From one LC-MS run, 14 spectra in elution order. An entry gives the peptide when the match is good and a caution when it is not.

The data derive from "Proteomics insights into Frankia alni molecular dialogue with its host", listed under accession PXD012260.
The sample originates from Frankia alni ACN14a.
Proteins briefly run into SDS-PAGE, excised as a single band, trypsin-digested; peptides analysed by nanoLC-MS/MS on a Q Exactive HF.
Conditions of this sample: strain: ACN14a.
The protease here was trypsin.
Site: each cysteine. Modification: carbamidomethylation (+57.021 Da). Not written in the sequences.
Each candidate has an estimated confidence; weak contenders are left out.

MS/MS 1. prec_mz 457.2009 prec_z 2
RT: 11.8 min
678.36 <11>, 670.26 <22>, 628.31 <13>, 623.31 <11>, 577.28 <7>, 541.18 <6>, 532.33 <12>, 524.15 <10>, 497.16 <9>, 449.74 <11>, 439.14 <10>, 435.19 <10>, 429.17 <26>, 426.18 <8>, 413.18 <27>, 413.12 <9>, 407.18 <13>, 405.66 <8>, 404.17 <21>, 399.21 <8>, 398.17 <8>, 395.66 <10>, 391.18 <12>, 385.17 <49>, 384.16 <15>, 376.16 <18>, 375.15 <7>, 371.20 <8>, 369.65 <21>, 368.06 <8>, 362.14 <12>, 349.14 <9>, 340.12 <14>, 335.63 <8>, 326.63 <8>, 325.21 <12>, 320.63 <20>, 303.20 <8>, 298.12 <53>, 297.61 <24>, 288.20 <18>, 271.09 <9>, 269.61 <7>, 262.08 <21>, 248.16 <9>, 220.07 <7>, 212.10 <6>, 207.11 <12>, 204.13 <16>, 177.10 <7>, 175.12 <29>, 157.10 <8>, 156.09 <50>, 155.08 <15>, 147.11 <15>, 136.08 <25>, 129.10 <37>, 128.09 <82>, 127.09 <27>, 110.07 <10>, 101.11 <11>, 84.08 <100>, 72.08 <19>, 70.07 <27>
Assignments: no ion series assigned
ID: not identified

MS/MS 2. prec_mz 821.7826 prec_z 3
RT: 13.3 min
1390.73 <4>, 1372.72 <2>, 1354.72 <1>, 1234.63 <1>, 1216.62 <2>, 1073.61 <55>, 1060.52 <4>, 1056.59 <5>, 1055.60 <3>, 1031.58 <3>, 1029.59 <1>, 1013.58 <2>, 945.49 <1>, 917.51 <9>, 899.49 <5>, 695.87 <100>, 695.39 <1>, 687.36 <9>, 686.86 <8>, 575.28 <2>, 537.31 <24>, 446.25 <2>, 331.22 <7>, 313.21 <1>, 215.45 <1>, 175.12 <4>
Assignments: no ion series assigned
ID: unknown

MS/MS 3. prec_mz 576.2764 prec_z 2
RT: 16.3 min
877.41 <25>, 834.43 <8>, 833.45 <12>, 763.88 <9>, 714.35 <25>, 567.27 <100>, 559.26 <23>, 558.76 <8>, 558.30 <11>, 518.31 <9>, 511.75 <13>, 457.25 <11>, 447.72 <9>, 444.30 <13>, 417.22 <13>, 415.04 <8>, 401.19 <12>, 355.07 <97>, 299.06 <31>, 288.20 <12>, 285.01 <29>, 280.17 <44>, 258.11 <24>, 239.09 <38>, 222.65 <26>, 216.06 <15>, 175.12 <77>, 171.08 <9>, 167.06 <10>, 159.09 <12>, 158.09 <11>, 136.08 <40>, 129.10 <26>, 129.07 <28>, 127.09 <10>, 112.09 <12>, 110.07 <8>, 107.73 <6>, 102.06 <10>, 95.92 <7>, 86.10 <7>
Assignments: 86.10 [immonium L/I] | 102.06 [a1] | 112.09 [immonium R-NH3] | 136.08 [immonium Y] | 158.09 [y1-NH3] | 175.12 [y1] | 258.11 [b2] | 280.17 [y4++] | 288.20 [y2] | 444.30 [y3] | 447.72 [y7++] | 511.75 [y8++] | 567.27 [p-H2O++] | 714.35 [y6-NH3] | 877.41 [y7-NH3]
ID: EQYGDDRLR
Chance of being right: 0.95
Modified residues: none
Error: +1.3 ppm
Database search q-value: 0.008

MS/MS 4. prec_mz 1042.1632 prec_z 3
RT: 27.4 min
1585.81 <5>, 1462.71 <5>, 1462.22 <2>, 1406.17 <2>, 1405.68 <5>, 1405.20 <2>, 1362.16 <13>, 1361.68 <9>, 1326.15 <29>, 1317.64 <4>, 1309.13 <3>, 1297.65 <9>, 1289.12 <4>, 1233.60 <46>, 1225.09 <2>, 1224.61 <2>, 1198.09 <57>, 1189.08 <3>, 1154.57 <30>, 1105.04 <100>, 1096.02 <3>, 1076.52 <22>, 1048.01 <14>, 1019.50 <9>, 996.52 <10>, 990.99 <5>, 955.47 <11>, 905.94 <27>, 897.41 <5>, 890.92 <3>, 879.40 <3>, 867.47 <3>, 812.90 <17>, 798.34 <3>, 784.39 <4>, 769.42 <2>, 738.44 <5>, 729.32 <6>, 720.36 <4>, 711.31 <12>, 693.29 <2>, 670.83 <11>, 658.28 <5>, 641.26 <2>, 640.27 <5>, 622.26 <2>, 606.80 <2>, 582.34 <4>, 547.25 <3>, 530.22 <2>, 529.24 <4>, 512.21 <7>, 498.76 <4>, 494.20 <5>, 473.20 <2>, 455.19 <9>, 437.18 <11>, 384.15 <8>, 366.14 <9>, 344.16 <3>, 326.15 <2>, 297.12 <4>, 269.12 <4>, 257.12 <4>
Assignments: no ion series assigned
ID: unassigned

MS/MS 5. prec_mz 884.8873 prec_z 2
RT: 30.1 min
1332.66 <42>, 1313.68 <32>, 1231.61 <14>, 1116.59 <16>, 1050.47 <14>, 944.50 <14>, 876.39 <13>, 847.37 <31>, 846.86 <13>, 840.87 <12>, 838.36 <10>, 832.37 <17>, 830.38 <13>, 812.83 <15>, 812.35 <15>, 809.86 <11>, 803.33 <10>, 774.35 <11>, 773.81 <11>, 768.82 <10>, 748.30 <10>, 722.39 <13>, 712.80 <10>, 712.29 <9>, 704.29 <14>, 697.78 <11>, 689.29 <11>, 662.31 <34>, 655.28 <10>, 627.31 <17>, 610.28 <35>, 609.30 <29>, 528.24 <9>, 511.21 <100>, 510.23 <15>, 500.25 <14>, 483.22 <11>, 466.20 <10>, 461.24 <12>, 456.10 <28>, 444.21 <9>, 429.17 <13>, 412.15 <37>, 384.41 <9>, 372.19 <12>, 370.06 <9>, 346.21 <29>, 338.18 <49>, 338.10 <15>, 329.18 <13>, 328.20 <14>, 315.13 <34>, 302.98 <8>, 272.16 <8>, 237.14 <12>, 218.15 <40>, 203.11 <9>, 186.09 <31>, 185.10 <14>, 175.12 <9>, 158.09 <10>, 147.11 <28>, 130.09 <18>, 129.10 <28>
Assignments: no ion series assigned
ID: unknown

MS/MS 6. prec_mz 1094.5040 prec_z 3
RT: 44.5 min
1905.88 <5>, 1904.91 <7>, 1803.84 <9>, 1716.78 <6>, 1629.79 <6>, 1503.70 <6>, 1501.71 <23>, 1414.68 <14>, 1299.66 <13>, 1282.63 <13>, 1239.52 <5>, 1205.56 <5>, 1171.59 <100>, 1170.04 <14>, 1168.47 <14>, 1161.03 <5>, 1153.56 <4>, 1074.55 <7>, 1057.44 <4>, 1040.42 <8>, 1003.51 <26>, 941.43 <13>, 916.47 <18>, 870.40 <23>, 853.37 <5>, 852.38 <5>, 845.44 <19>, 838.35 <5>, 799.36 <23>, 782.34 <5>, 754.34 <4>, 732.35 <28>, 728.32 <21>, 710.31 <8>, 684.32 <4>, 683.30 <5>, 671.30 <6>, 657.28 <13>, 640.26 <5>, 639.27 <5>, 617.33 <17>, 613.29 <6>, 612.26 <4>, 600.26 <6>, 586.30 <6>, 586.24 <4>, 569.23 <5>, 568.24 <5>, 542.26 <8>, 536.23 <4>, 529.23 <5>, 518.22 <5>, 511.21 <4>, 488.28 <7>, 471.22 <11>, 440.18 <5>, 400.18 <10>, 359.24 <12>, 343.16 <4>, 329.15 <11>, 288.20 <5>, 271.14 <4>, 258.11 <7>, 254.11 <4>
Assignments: no ion series assigned
ID: none found
Several fragments fit a peptide of similar m/z: AAQEADAAAAAPSSYTSSQSDQPASAIDEEALR/3 at m/z 1093.83, with 271.14 [b3] | 288.20 [y2] | 359.24 [y3] | 400.18 [b4] | 471.22 [b5] | 488.28 [y4] | 617.33 [y5] | 657.28 [b7] | 728.32 [b8] | 732.35 [y6] | 799.36 [b9] | 845.44 [y7] | 870.40 [b10] | 916.47 [y8] | 941.43 [b11] | 1003.51 [y9] | 1074.55 [y10] | 1171.59 [y11] | 1299.66 [y12] | 1414.68 [y13] | 1501.71 [y14] | 1803.84 [y17]

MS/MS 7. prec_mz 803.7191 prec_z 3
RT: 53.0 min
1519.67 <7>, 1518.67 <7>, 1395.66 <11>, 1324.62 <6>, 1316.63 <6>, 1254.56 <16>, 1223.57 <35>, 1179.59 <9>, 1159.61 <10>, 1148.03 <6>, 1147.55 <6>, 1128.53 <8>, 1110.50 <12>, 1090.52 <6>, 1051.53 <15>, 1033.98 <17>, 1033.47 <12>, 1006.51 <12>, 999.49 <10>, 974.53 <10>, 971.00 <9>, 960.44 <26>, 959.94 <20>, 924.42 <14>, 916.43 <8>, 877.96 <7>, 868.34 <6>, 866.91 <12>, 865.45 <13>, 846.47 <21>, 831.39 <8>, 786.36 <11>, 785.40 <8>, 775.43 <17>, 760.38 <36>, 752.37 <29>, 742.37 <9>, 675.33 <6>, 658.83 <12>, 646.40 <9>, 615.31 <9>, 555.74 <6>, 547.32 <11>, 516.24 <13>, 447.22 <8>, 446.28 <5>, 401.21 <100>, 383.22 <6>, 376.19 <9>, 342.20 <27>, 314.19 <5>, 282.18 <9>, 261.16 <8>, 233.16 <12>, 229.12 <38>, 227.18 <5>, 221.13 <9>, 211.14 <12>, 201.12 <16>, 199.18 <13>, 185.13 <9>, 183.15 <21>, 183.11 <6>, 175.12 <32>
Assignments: no ion series assigned
ID: unidentified
Several fragments fit a peptide of similar m/z: TFTTELLAGDQAGQQAEVTATVR/3 at m/z 803.08, with 175.12 [y1] | 446.28 [y4] | 547.32 [y5] | 775.43 [y7] | 846.47 [y8] | 974.53 [y9] | 1159.61 [y11]

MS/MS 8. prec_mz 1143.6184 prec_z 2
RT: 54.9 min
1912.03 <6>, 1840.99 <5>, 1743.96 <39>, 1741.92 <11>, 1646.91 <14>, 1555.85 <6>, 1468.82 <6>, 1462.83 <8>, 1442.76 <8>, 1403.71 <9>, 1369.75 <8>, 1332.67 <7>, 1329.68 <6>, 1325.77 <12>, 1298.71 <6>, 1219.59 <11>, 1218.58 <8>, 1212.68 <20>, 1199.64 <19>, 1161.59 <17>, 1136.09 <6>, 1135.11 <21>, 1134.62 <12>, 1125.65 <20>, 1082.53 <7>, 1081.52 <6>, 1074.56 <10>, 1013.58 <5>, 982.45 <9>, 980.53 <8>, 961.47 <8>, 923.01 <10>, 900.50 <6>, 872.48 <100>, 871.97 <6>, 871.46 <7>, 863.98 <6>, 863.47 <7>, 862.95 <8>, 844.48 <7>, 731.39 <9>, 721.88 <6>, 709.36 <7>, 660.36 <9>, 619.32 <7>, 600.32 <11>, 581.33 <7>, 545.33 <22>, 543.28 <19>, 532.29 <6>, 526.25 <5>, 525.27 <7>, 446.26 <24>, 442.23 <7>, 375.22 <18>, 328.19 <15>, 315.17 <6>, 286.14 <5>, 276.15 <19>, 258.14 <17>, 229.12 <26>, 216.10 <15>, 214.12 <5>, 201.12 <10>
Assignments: 201.12 [a2] | 214.12 [int(VN)] | 216.10 [int(NT)] | 229.12 [b2] | 258.14 [y2-H2O] | 276.15 [y2] | 286.14 [int(ADV)] | 315.17 [int(VNT)] | 328.19 [b3] | 375.22 [y3] | 442.23 [b4] | 446.26 [y4] | 525.27 [b5-H2O] | 526.25 [b5-NH3] | 532.29 [int(PPSHL)] | 543.28 [b5] | 545.33 [y5] | 581.33 [int(PALLAD)] | 619.32 [int(PPSHLS)] | 660.36 [y6] | 721.88 [b14++] | 731.39 [y7] | 844.48 [y8] | 862.95 [b17-NH3++] | 863.98 [y17-NH3++] | 871.46 [b17++] | 872.48 [y17++] | 923.01 [y18++] | 961.47 [b9] | 1074.56 [b10] | 1125.65 [y11] | 1134.62 [p-H2O++] | 1135.11 [p-NH3++] | 1161.59 [b11] | 1212.68 [y12] | 1325.77 [y13] | 1329.68 [b13] | 1442.76 [b14] | 1462.83 [y14] | 1555.85 [b15] | 1646.91 [y16] | 1741.92 [b17] | 1743.96 [y17] | 1840.99 [b18] | 1912.03 [b19]
ID: DLVNTPPSHLSPALLADVAVEK
Chance of being right: 0.99
Modified residues: none
Error: -2.0 ppm
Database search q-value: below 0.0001

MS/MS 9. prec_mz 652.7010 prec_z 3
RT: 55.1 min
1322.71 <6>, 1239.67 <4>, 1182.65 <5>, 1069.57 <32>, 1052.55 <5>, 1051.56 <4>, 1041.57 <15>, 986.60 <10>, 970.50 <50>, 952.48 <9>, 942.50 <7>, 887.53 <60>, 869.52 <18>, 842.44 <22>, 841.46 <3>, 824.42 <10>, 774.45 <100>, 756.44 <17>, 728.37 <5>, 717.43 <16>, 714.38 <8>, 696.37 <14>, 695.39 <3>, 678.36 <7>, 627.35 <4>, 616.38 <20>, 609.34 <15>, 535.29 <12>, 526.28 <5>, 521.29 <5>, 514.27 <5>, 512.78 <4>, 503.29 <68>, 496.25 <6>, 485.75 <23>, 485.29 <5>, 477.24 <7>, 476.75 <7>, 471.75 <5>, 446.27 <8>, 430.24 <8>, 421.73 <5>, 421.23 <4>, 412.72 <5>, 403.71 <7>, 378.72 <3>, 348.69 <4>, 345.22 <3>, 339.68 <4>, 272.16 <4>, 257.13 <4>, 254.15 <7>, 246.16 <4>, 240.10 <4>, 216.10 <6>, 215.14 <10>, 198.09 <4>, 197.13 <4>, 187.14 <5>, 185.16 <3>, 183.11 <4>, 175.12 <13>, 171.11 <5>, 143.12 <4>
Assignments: no ion series assigned
ID: unidentified

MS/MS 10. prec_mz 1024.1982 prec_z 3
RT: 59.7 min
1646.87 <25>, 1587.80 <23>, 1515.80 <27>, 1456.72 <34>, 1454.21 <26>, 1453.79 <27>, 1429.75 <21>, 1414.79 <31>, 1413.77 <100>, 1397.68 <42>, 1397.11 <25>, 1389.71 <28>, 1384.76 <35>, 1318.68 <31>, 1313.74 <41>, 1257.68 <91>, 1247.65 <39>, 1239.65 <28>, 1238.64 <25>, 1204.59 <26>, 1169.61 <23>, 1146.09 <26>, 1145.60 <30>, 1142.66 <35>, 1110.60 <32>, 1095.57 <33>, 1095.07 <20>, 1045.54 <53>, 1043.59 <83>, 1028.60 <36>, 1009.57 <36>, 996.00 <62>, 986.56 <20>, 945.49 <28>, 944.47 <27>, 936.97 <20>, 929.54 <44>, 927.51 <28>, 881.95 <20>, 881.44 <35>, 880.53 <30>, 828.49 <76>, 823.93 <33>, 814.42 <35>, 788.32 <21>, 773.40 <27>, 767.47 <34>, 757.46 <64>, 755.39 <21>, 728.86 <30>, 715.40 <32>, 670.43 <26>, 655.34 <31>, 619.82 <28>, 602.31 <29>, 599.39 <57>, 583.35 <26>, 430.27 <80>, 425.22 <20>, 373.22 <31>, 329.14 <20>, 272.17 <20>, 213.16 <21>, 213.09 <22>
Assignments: no ion series assigned
ID: unidentified

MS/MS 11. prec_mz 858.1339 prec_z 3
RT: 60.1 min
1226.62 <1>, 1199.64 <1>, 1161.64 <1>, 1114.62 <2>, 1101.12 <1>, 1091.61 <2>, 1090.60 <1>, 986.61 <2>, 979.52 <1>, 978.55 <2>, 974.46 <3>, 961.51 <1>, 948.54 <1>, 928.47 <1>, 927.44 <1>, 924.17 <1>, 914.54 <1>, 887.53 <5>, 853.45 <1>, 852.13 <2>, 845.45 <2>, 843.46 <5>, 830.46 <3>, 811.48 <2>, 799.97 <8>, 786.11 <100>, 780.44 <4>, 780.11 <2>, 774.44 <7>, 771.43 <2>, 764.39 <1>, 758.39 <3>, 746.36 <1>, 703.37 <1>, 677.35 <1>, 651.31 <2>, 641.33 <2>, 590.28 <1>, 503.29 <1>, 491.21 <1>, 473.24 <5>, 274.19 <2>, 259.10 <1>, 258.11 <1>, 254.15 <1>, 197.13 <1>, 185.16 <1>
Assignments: no ion series assigned
ID: not identified

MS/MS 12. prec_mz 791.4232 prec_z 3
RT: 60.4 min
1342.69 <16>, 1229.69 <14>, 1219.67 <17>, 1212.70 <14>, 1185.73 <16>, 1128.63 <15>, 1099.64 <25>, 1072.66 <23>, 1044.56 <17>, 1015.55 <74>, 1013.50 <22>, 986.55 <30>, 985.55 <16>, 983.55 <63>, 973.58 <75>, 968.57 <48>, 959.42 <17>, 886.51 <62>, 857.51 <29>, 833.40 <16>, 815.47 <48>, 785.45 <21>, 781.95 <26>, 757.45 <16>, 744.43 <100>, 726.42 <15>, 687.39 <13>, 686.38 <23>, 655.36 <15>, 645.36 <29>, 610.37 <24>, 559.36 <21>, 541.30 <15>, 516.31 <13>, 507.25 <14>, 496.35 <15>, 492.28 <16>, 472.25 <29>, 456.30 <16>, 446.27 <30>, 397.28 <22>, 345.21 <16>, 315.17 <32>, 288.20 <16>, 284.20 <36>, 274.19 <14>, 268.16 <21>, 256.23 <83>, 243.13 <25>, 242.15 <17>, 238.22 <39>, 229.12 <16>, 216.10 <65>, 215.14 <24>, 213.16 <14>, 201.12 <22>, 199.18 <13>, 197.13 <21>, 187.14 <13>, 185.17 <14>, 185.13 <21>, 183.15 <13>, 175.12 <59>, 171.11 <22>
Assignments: no ion series assigned
ID: no reliable match
Several fragments fit a peptide of similar m/z: TNVLDDDSVLATIEAAGQLGTLR/3 at m/z 791.41, with 175.12 [y1] | 216.10 [b2] | 288.20 [y2] | 315.17 [b3] | 446.27 [y4] | 559.36 [y5] | 744.43 [y7] | 815.47 [y8] | 886.51 [y9] | 1015.55 [y10] | 1128.63 [y11] | 1229.69 [y12]

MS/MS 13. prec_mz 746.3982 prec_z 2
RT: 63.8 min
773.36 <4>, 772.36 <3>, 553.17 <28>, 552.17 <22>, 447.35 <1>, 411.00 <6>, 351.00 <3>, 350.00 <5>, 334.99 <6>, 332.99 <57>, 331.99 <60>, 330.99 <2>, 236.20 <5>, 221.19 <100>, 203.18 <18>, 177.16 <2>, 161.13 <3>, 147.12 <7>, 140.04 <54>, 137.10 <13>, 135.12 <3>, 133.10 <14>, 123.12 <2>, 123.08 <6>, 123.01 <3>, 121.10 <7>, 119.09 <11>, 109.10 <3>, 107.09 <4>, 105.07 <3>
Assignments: no ion series assigned
ID: none found

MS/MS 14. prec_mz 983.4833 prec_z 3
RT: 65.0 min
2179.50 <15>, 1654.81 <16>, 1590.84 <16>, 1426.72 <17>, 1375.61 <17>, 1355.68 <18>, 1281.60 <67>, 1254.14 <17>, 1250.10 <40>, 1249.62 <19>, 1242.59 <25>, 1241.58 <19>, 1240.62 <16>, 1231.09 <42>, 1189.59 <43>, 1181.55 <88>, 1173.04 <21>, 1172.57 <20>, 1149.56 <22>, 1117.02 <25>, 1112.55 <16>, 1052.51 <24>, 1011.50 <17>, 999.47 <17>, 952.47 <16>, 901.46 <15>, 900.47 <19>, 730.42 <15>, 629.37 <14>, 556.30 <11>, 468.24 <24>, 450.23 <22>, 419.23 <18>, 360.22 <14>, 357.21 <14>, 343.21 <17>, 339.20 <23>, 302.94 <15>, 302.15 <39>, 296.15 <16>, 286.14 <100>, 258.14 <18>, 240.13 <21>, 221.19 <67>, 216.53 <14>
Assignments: no ion series assigned
ID: no reliable match